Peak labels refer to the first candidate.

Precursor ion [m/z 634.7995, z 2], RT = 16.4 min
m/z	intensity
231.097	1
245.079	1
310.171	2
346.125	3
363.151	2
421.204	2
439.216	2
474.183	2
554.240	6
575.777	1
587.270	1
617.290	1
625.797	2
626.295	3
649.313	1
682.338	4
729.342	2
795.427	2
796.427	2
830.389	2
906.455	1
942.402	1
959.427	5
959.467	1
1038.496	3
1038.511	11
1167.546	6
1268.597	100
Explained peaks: {"b2": 231.097, "y2": 310.171, "b3": 346.125, "y3-H2O": 421.204, "y3": 439.216, "b4": 474.183, "y4": 554.240, "y9-NH3^2+": 575.777, "b5": 587.270, "prec-H2O^2+": 625.797, "prec-NH3^2+": 626.295, "y5": 682.338, "y6": 795.427, "y6 M+1": 796.427, "b7": 830.389, "y7-NH3": 906.455, "b8-NH3": 942.402, "b8": 959.427, "y8": 1038.511, "y9": 1167.546, "prec": 1268.597}
Match: TEDQLKDEYK [firm, 99%]
Modifications: none | Explained intensity: 93% | Bonds covered: 8 of 9 | Source protein: Trigger factor (tig, B8GX17) | Position in protein: 341-350 | Order taken from the database: Y9-K10

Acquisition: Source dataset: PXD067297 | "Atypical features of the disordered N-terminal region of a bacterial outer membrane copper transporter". Sample source (organism): Caulobacter vibrioides NA1000. Recorded for this sample: strain: NA1000; medium: PYE. For digestion, trypsin was used. Instrument for these spectra: timsTOF Pro.